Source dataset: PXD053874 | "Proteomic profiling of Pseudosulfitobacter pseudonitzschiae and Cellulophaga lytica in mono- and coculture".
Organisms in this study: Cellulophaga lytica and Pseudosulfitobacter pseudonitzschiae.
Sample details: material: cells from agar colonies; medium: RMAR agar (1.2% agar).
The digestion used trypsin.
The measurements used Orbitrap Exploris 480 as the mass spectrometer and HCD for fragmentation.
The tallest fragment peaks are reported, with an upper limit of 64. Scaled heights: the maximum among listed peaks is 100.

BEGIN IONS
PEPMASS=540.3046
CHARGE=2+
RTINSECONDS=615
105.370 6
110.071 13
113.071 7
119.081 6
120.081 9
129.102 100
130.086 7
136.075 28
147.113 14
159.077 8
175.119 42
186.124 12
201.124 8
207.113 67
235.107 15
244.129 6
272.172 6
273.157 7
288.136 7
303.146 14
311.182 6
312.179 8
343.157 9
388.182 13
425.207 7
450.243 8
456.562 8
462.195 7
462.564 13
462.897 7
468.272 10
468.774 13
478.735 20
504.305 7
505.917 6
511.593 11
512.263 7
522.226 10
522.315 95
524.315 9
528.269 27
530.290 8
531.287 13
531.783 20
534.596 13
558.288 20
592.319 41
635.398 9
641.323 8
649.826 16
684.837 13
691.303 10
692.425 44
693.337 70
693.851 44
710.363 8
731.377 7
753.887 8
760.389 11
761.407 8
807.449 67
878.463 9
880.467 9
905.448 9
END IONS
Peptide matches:
1) SGKDGLPIHR (prob. 0.99)
PTMs: none; Formula: C46H78N16O14; Mass error: +5.8 ppm; Intensity explained: 33%; Bond coverage: 7 of 9; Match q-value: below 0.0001; Organism: Cellulophaga lytica; Precursor neutral mass: 1078.595 Da; Order taken from the database: S1-G2, P7-I8
Explained peaks: 175.119 y1, 312.179 y2, 522.315 y4, 635.398 y5, 692.425 y6, 807.449 y7, 468.272 y8²⁺, 273.157 b3, 388.182 b4, 558.288 b6, 504.305 y4-H2O, 530.290 a6, 531.287 prec-H2O²⁺, 531.783 prec-NH3²⁺, 110.071 immonium H